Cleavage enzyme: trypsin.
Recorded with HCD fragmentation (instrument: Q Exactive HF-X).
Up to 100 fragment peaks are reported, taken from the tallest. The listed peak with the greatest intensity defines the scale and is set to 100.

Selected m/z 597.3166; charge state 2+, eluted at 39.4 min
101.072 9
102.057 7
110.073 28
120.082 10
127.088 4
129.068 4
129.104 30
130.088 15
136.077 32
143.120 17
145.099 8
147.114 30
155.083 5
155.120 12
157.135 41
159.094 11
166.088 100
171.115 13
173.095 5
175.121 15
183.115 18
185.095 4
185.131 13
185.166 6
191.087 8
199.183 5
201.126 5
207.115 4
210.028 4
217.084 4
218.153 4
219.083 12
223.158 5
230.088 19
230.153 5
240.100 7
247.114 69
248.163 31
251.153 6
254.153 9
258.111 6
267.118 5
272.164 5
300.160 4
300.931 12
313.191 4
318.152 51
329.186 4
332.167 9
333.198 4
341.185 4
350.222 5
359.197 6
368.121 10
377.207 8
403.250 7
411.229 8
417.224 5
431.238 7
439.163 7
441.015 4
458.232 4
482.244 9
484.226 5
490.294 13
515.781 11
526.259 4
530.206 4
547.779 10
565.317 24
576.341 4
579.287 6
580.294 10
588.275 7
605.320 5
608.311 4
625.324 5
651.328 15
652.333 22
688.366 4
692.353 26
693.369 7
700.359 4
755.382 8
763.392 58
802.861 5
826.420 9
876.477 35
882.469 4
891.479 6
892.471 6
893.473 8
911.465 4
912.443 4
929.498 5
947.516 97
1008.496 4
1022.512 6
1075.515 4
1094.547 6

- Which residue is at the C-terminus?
  It is lysine (K).

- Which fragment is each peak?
  102.057,imm(E)
129.104,y1-H2O
130.088,y1-NH3
147.114,y1
183.115,b2-CH4SO
230.153,y2-H2O
247.114,b2
248.163,y2
254.153,b3-CH4SO
272.164,int LAS
318.152,b3
332.167,int M[+15.9949]AL
359.197,y3-H2O
377.207,y3
431.238,b4
490.294,y4
515.781,y10-CH4SO++
547.779,y10++
565.317,parent-CH4SO++
605.320,y5
692.353,y6
763.392,y7
876.477,y8
882.469,b9-CH4SO
929.498,y9-H2O
947.516,y9
1094.547,y10

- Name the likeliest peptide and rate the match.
  VM[+15.9949]ALASDLETK, secure
Apparently also in the isolation window: GLEQIAYNQR (2+, m/z 596.32): b2 171.115, y1 175.121, b3 300.160, y3 417.224, y4 580.294, y5 651.328, y7 892.471